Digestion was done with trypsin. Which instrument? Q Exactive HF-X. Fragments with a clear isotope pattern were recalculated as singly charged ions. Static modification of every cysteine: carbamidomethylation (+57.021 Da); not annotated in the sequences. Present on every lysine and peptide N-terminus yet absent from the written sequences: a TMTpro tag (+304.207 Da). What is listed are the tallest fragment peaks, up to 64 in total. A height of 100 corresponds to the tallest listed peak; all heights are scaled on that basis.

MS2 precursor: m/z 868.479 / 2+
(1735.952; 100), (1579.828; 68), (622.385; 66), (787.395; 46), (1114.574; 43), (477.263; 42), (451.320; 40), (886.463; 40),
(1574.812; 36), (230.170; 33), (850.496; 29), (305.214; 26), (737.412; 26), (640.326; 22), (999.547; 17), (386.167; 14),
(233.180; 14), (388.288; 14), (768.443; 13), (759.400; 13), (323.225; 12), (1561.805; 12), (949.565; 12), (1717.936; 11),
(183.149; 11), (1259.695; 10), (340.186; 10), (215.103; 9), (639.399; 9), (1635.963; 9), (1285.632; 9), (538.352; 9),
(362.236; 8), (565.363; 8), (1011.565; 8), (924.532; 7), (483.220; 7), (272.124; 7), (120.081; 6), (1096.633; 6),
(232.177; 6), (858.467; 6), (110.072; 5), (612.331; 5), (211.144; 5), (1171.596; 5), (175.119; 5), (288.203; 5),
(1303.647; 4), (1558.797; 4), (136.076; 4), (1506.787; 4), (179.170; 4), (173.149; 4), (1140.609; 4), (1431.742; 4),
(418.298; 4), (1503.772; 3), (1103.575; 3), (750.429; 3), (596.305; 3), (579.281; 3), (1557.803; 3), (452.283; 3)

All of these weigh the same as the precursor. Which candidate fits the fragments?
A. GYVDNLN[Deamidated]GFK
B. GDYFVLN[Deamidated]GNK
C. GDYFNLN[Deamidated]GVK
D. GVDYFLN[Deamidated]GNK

B, i.e. GDYFVLN[Deamidated]GNK.

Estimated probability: 99%
Interpreted peaks:
  120.081 imm(F)
  136.076 imm(Y)
  305.214 whole tag
  362.236 b1
  451.320 y1
  477.263 b2
  565.363 y2
  612.331 a3
  622.385 y3
  640.326 b3
  737.412 y4
  759.400 a4
  787.395 b4
  850.496 y5
  858.467 a5
  886.463 b5
  949.565 y6
  999.547 b6
  1096.633 y7
  1114.574 b7
  1171.596 b8
  1259.695 y8
  1285.632 b9
  1735.952 prec